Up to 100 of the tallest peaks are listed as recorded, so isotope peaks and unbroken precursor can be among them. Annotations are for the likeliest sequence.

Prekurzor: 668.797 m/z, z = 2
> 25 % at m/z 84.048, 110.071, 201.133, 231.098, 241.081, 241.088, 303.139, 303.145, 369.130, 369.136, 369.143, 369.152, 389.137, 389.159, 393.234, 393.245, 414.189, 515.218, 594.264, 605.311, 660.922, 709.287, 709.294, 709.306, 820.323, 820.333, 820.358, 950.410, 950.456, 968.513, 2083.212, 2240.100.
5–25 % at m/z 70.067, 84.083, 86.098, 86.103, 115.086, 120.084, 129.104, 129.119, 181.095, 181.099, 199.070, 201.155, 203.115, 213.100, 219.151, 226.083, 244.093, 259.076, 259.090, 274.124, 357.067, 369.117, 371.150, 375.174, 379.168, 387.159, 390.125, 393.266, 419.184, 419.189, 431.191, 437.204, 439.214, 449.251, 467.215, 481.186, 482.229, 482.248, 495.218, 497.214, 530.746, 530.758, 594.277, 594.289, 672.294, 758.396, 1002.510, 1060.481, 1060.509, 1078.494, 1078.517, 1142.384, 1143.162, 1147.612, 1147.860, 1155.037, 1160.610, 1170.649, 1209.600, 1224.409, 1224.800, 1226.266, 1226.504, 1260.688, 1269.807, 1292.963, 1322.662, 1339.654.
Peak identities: y2+ +HF 303.145, y3+ +Q 431.191, y4+ +Y 594.264, y5+ +D 709.294, y6++ +Q 419.184, y7+ +L 950.456, y8+ +Q 1078.494, b2+ +EE 259.090, b3+ +Q 387.159, y3-NH3+ 414.189, y6-NH3+ 820.323, y7-NH3++ 467.215, y8-H2O+ 1060.481, y8-H2O++ 530.746, b2-H2O+ 241.081, b3-H2O+ 369.143, b4-H2O+ 482.229, a2+ 231.098, imm(L/I) 86.098, imm(H) 110.071
Assignment: EEQLQDYQHF
Estimated probability: 0.99
Runners-up: n/a
Mods: none; Explained intensity: 28%; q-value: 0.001; Precursor neutral mass: 1335.579 Da

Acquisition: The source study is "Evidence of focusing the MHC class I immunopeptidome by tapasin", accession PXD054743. The analysed material came from Homo sapiens. Non-denaturing cell lysis, MHC class I immunoaffinity purification with pan-HLA class I antibody W6/32, acid elution of peptides, fractionation into 9 peptide pools per line; DDA on a SCIEX TripleTOF 5600+. The sample: strain: LCL 721.220; material: B-lymphoblast cell line; genotype: HLA-B*44:05 W147A mutant with tapasin; extract: MHC class I immunoaffinity purified peptides, acid eluted; fraction: 4. The peptides were measured without protease digestion. Instrument | TripleTOF 5600.